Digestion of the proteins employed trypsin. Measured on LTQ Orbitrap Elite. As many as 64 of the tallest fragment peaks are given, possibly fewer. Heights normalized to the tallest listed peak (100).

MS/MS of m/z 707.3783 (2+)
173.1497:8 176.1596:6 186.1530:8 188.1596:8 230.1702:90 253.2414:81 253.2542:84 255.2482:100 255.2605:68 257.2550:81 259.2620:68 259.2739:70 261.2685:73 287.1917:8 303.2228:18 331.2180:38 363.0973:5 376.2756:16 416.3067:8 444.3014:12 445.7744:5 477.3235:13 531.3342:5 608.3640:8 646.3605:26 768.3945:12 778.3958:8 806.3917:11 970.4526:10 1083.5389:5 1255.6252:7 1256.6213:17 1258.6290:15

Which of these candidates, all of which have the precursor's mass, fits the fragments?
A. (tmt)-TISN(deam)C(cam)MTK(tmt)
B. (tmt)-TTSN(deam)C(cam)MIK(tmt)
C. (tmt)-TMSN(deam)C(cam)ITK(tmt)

Option A. In terms of matched b and y ions, the counts are 11 for A, 3 for B and 4 for C.

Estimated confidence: 99%
Fragment annotation: 376.2756 y1 | 477.3235 y2 | 608.3640 y3 | 768.3945 y4 | 970.4526 y6 | 1083.5389 y7 | 331.2180 b1 | 444.3014 b2 | 531.3342 b3 | 646.3605 b4 | 806.3917 b5 | 303.2228 a1 | 416.3067 a2 | 778.3958 a5 | 230.1702 whole tag